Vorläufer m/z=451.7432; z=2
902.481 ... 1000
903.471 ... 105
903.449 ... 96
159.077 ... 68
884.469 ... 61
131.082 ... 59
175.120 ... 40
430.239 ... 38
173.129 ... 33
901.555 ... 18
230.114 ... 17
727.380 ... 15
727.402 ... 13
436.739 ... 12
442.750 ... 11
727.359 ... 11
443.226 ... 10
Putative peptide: SAASRPASR
Posterior probability: 99%
Alternative assignments: none close
Mods: none | Formula: C35H63N15O13 | Theoretical neutral mass: 901.4730 Da | Precursor error: -1.3 ppm | Bond coverage: 4 of 8 | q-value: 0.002 | Neutral mass: 901.472 Da | Stretches of unproven order: S1-A2, S4-R5, P6-S8
Assigned peaks: a2 = 131.082 | b2 = 159.077 | y1 = 175.120 | b3 = 230.114 | y4 = 430.239 | parent-NH3²⁺ = 443.226 | y7-NH3 = 727.380 | parent = 902.481

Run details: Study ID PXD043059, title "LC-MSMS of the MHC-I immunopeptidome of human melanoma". The sample analysed here came from Homo sapiens. Sample details: extract: MHC class I immunoprecipitated peptides. The spectra come from peptides that were not subjected to protease digestion. MS instrument: orbitrap.